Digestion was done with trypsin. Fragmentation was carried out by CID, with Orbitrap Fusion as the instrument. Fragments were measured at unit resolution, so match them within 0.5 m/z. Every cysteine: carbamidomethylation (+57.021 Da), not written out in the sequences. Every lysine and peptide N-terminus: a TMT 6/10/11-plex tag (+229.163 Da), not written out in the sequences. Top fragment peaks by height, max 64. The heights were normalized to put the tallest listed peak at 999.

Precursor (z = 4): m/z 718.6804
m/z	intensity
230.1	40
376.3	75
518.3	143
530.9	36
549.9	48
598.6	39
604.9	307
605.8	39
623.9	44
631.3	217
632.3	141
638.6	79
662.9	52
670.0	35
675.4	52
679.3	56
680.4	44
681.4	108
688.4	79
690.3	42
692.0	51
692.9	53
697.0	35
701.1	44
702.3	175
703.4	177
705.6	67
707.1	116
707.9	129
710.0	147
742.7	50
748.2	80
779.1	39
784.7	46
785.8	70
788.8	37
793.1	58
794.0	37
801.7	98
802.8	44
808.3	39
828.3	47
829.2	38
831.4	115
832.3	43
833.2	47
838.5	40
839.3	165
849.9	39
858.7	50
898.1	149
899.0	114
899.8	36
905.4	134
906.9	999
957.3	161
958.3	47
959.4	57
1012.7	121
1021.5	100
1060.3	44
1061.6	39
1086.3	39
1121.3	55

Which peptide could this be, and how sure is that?
#1 CGAIAEQTPILLLFLLRNSRK (prob. 99%)

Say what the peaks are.
y1 = 376.3, b3 = 518.3, y13+++ = 604.9, b4 = 631.3, y15+++ = 681.4, y9++ = 688.4, b5 = 702.3, y11++ = 801.7, b6 = 831.4, b6 M+1 = 832.3, y13-NH3++ or y13-H2O++ = 898.1, y13++ = 906.9, y14++ = 957.3, b7 = 959.4, y15++ = 1021.5, y17++ = 1121.3

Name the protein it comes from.
Leucine-rich PPR motif-containing protein, mitochondrial (LRPPRC, P42704), residues 1277 to 1297.